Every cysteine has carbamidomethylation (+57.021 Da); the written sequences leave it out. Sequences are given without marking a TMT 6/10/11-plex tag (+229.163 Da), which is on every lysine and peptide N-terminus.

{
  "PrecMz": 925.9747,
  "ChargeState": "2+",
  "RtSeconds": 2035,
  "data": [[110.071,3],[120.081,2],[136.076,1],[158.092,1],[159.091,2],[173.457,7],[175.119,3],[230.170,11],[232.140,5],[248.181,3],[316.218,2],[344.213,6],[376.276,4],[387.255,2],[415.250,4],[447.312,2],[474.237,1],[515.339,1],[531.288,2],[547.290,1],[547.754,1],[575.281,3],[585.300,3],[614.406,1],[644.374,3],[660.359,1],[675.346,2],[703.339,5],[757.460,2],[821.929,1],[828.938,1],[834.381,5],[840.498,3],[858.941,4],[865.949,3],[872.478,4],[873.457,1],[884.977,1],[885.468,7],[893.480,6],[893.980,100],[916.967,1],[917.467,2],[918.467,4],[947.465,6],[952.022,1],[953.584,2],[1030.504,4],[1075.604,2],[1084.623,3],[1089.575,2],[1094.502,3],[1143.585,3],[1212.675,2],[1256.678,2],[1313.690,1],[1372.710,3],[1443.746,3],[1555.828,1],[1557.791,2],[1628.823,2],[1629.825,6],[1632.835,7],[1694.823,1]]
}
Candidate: NACQMLM(ox)ILGLEGR
Probability correct: 0.99
Formula: C74[13C]4H136N21[15N]O23S3
Calculated monoisotopic mass: 1849.9415 Da
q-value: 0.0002
Protein: Cullin-3 (CUL3, Q13618)
Taxon: Homo sapiens
Precursor neutral mass: 1849.935 Da
Residues whose order the peaks leave open: G10-E12
Peak identities: 175.12 [y1]; 232.14 [y2]; 531.29 [y5]; 644.37 [y6]; 757.46 [y7]; 344.21 [b1]; 415.25 [b2]; 575.28 [b3]; 703.34 [b4]; 834.38 [b5]; 947.47 [b6]; 1094.50 [b7]; 158.09 [y1-NH3]; 840.50 [y8-CH4SO]; 953.58 [y9-CH4SO]; 1084.62 [y10-CH4SO]; 1212.68 [y11-CH4SO]; 1372.71 [y12-CH4SO]; 1443.75 [y13-CH4SO]; 1030.50 [b7-CH4SO]; 1143.59 [b8-CH4SO]; 1256.68 [b9-CH4SO]; 1313.69 [b10-CH4SO]; 1555.83 [b12-CH4SO]; 316.22 [a1]; 387.26 [a2]; 547.29 [a3]; 675.35 [a4]; 893.98 [p-CH4SO++]; 916.97 [p-H2O++]; 917.47 [p-NH3++]; 230.17 [whole tag]

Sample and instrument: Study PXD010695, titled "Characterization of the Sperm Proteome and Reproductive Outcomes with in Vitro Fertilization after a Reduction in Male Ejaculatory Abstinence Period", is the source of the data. Sample organism: Homo sapiens. Conditions of this sample: material: sperm from semen; clinical group: normal. Digestion protease: trypsin. Spectra were acquired by HCD fragmentation; the instrument was Orbitrap Fusion.